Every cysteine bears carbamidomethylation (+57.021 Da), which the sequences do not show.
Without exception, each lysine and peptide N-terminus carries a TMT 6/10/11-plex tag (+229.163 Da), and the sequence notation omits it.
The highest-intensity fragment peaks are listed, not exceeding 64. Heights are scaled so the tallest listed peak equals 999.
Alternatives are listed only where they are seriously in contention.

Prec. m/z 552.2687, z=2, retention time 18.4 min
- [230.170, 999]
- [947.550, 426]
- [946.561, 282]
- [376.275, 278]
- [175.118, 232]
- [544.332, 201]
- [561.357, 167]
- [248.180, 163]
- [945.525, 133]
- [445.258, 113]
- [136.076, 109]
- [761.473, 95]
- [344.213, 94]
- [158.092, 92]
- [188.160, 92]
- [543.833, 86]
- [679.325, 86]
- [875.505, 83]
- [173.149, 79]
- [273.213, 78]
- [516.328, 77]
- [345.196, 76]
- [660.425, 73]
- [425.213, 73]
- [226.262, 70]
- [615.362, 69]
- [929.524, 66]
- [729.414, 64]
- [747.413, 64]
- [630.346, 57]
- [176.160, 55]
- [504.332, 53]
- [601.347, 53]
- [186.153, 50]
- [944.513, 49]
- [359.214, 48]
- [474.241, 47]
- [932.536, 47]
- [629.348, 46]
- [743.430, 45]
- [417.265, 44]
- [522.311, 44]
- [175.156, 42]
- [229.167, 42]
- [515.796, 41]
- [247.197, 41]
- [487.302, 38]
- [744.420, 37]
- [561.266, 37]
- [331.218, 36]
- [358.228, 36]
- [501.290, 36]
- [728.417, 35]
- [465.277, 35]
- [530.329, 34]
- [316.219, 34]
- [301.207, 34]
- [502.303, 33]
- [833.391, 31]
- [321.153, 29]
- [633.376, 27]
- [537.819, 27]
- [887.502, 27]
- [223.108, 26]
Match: YGNDSYR
Estimated confidence: fair, 70%
Next best: anything else (speculative, 30%)
Ion assignments:
- [230.170, 999] (whole tag)
- [947.550, 426] (?)
- [946.561, 282] (?)
- [376.275, 278] (?)
- [175.118, 232] (y1)
- [544.332, 201] (?)
- [561.357, 167] (?)
- [248.180, 163] (?)
- [945.525, 133] (?)
- [445.258, 113] (?)
- [136.076, 109] (immonium Y)
- [761.473, 95] (?)
- [344.213, 94] (?)
- [158.092, 92] (y1-17)
- [188.160, 92] (?)
- [543.833, 86] (?)
- [679.325, 86] (b4)
- [875.505, 83] (?)
- [173.149, 79] (?)
- [273.213, 78] (?)
- [516.328, 77] (?)
- [345.196, 76] (?)
- [660.425, 73] (?)
- [425.213, 73] (y3)
- [226.262, 70] (?)
- [615.362, 69] (?)
- [929.524, 66] (?)
- [729.414, 64] (?)
- [747.413, 64] (?)
- [630.346, 57] (?)
- [176.160, 55] (?)
- [504.332, 53] (?)
- [601.347, 53] (?)
- [186.153, 50] (?)
- [944.513, 49] (?)
- [359.214, 48] (?)
- [474.241, 47] (?)
- [932.536, 47] (?)
- [629.348, 46] (?)
- [743.430, 45] (?)
- [417.265, 44] (?)
- [522.311, 44] (?)
- [175.156, 42] (?)
- [229.167, 42] (?)
- [515.796, 41] (?)
- [247.197, 41] (?)
- [487.302, 38] (?)
- [744.420, 37] (?)
- [561.266, 37] (?)
- [331.218, 36] (?)
- [358.228, 36] (?)
- [501.290, 36] (?)
- [728.417, 35] (?)
- [465.277, 35] (?)
- [530.329, 34] (?)
- [316.219, 34] (?)
- [301.207, 34] (?)
- [502.303, 33] (?)
- [833.391, 31] (?)
- [321.153, 29] (y2-17)
- [633.376, 27] (?)
- [537.819, 27] (?)
- [887.502, 27] (?)
- [223.108, 26] (?)

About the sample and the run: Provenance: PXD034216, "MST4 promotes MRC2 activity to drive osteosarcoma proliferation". Species sampled: Homo sapiens. The sample: strain: SaOS-2; material: osteosarcoma cells; tmt mix: MST4 overexpression and empty vector control, three replicates each. Digestion: trypsin. Fragmentation: HCD; instrument: Orbitrap Fusion.